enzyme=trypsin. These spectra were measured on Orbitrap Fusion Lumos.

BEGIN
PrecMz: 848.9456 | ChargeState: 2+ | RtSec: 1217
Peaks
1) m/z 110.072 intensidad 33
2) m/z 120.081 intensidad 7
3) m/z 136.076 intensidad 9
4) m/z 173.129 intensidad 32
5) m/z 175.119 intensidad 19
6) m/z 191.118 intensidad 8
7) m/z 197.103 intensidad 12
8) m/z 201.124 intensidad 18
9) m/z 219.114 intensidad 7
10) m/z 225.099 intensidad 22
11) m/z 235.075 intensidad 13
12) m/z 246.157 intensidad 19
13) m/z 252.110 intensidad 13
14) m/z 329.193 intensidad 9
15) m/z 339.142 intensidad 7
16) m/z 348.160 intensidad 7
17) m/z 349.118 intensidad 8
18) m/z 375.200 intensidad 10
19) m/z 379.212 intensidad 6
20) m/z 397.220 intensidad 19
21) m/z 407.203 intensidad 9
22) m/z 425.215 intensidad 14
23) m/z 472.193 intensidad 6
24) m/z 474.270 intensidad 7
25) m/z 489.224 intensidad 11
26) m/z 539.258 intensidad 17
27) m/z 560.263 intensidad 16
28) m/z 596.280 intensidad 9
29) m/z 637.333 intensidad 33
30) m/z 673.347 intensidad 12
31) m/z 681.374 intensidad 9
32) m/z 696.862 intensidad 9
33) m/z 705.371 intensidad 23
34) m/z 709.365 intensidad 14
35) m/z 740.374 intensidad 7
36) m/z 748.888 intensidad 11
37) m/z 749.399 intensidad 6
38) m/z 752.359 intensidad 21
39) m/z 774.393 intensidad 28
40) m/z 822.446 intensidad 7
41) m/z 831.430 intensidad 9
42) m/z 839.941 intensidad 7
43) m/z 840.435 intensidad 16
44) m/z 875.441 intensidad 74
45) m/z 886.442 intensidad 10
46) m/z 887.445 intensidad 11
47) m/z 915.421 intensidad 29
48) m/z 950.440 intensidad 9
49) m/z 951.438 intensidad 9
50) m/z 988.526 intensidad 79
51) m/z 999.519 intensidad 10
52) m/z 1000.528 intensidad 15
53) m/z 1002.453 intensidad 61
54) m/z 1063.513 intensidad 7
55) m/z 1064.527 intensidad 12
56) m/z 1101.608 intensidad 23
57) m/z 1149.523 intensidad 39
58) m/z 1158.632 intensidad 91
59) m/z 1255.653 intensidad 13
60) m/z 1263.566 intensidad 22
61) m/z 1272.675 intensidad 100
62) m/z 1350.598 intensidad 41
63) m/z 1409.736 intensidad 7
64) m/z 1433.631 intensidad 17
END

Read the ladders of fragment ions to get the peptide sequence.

The precursor appears at m/z 848.9456 with charge 2+; its neutral mass is 1695.877 Da.

y series from the C-terminal end, starting value H2O + H+ (19.018):
y1 175.119: +156.101 = R
y3 329.193: +154.074 = a gap that could be G + P
y4 489.224: +160.031 = C(+57.02)
y5 560.263: +71.039 = A
y6 673.347: +113.084 = L/I
y7 774.393: +101.046 = T
y8 875.441: +101.048 = T
y9 988.526: +113.085 = L/I
y10 1101.608: +113.082 = L/I
y11 1158.632: +57.024 = G
y12 1272.675: +114.043 = N
y13 1409.736: +137.061 = H
Intact peptide (MH+) less the final y ion: 287.15 = a gap that could be M + R

b series, read from the N-terminus, starting from a proton (1.007):
b2 201.124: +200.117 = a gap that could be L/I + S, or T + V
b4 425.215: +224.091 = a gap that could be H + S
b5 539.258: +114.043 = N
b6 596.280: +57.022 = G
b7 709.365: +113.085 = L/I
b8 822.446: +113.081 = L/I

b 201.124 plus y 1409.736 differs from the neutral mass plus two protons by 87.03 = S

The steps fix [200.117 Da]SHNGLLTTLAC[Carbamidomethyl][154.074 Da]R, where a mass stands for residues that they leave open. Mass does not tell L from I, so L stands for either.

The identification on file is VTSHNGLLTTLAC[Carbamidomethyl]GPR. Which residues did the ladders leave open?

200.117 Da is VT, whose residues add up to 200.116.
154.074 Da is GP, whose residues add up to 154.074.
The peptide's calculated mass is 1695.873 Da.

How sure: 0.99
Assignments: imm. H = 110.072, a2 = 173.129, y1 = 175.119, internal-SH-CO = 197.103, b2 = 201.124, internal-SH = 225.099, internal-HN = 252.110, y3 = 329.193, internal-SHN = 339.142, a4 = 397.220, b4-H2O = 407.203, b4 = 425.215, y4-NH3 = 472.193, y4 = 489.224, b5 = 539.258, y5 = 560.263, b6 = 596.280, y6 = 673.347, y13-NH3++ = 696.862, y13++ = 705.371, b7 = 709.365, y14-NH3++ = 740.374, y14++ = 748.888, y7 = 774.393, b8 = 822.446, precursor-H2O++ = 839.941, precursor-NH3++ = 840.435, y8 = 875.441, y9 = 988.526, y10 = 1101.608, y11 = 1158.632, y12-NH3 = 1255.653, y12 = 1272.675, y13 = 1409.736
Likely interfering peptide: TVM[Oxidation]SNFSYDYVEAR, 2+, precursor 849.38. Ions: y2 = 246.157, b3 = 348.160, y3 = 375.200, y4 = 474.270, y5 = 637.333, y6 = 752.359, y7 = 915.421, y8 = 1002.453, y9 = 1149.523, y10 = 1263.566, y11 = 1350.598